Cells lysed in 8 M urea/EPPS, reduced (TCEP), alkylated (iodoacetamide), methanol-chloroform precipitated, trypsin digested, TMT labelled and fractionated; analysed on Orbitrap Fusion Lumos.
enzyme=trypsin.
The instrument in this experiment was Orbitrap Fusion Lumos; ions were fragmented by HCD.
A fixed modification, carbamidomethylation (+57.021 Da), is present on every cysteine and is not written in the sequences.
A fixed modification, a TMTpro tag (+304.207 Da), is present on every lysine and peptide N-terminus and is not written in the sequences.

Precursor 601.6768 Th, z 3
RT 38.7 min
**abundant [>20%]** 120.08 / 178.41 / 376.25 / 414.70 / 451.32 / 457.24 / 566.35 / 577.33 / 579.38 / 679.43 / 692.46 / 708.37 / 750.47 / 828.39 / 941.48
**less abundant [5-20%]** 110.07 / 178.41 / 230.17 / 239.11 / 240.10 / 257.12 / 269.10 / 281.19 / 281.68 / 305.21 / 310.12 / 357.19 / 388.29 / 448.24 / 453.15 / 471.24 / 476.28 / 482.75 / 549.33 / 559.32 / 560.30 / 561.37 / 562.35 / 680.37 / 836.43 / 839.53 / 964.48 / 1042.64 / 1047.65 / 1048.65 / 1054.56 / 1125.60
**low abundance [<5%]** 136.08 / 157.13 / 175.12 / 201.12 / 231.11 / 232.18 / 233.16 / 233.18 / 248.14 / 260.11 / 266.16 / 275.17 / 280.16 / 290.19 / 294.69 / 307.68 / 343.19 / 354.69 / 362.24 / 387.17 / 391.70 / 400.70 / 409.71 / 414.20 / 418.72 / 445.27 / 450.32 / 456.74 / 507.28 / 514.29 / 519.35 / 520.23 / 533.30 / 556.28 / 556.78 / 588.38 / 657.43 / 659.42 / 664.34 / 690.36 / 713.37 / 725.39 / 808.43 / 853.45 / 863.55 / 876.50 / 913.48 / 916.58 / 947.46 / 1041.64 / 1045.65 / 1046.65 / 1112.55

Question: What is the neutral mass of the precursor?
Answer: Taking the proton mass 1.00728 off the m/z and then multiplying by 3 gives 1802.009 Da.

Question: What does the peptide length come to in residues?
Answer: Residues: 10.

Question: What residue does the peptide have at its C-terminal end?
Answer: That is lysine (K).

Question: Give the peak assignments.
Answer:
451.32 y1 +K
579.38 y2 +Q
290.19 y2^2
692.46 y3 +L
839.53 y4 +F
362.24 b1 +G
476.28 b2 +N
577.33 b3 +T
708.37 b4 +M
836.43 b5 +Q
964.48 b6 +Q
561.37 y2-18
562.35 y2-17
281.68 y2-17^2
559.32 b3-18
560.30 b3-17
690.36 b4-18
947.46 b6-17
549.33 a3
680.37 a4
808.43 a5
120.08 imm. F
305.21 tag ion

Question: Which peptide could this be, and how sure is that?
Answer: GNTMQQFLQK (firm)